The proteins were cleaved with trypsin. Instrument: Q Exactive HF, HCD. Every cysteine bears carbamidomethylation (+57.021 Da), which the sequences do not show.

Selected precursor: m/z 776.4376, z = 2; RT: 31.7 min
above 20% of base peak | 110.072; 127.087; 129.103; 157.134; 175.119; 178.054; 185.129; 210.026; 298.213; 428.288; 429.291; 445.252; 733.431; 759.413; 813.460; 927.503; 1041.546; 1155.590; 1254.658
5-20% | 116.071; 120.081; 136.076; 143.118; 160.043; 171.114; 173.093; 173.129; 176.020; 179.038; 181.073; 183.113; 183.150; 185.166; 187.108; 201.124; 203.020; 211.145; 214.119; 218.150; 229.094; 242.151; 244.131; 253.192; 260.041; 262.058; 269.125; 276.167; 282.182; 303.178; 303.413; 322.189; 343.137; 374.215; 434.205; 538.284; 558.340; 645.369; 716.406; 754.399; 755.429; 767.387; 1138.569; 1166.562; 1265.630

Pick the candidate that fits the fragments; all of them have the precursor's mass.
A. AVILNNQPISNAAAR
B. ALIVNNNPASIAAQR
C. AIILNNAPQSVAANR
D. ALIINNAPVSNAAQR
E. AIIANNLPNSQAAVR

B
The matched b and y ions number 5 for A, 14 for B, 4 for C, 7 for D and 4 for E.

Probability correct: 99%
Assigned peaks:
  175.119 y1
  303.178 y2
  374.215 y3
  445.252 y4
  558.340 y5
  645.369 y6
  716.406 y7
  813.460 y8
  927.503 y9
  1041.546 y10
  1155.590 y11
  1254.658 y12
  185.129 b2
  298.213 b3
  1138.569 y11-NH3
  157.134 a2
  173.129 int. SI-CO
  183.113 int. SI-H2O
  201.124 int. SI
  214.119 int. VN
  229.094 int. NN
  343.137 int. NNN